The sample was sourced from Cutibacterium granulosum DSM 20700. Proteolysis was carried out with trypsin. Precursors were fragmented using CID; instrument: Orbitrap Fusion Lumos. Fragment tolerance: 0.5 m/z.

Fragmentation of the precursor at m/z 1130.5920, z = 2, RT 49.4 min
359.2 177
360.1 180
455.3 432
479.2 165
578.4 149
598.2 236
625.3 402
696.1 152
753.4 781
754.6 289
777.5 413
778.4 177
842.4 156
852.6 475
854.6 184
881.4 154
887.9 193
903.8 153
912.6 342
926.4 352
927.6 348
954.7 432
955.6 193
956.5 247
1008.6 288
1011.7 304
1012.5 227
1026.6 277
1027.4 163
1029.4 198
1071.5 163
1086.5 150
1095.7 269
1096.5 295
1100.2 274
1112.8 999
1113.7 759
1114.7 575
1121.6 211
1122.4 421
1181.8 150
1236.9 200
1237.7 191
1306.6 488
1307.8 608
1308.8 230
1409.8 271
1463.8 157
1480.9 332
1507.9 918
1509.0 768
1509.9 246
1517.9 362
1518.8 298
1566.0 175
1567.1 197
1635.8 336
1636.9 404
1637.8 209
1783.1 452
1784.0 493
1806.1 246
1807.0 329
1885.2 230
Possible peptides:
* ANLRPGTMLGPQATVGAFTETK (0.99)
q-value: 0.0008
Taxon: Cutibacterium granulosum
Neutral mass: 2259.169 Da
Assignments:
359.2 177 y3-H2O
360.1 180 unassigned
455.3 432 b4
479.2 165 unassigned
578.4 149 unassigned
598.2 236 unassigned
625.3 402 y5
696.1 152 unassigned
753.4 781 y7
754.6 289 y7 isotope
777.5 413 unassigned
778.4 177 unassigned
842.4 156 unassigned
852.6 475 y8
854.6 184 unassigned
881.4 154 unassigned
887.9 193 unassigned
903.8 153 y18++
912.6 342 unassigned
926.4 352 unassigned
927.6 348 unassigned
954.7 432 b9
955.6 193 b9 isotope
956.5 247 unassigned
1008.6 288 unassigned
1011.7 304 b10
1012.5 227 b10 isotope
1026.6 277 unassigned
1027.4 163 unassigned
1029.4 198 unassigned
1071.5 163 unassigned
1086.5 150 unassigned
1095.7 269 unassigned
1096.5 295 unassigned
1100.2 274 unassigned
1112.8 999 unassigned
1113.7 759 unassigned
1114.7 575 unassigned
1121.6 211 prec-H2O++
1122.4 421 unassigned
1181.8 150 unassigned
1236.9 200 b12
1237.7 191 b12 isotope
1306.6 488 y13
1307.8 608 b13
1308.8 230 b13 isotope
1409.8 271 unassigned
1463.8 157 unassigned
1480.9 332 unassigned
1507.9 918 b15
1509.0 768 b15 isotope
1509.9 246 unassigned
1517.9 362 unassigned
1518.8 298 unassigned
1566.0 175 unassigned
1567.1 197 unassigned
1635.8 336 b17
1636.9 404 b17 isotope
1637.8 209 unassigned
1783.1 452 b18
1784.0 493 b18 isotope
1806.1 246 y18
1807.0 329 y18 isotope
1885.2 230 unassigned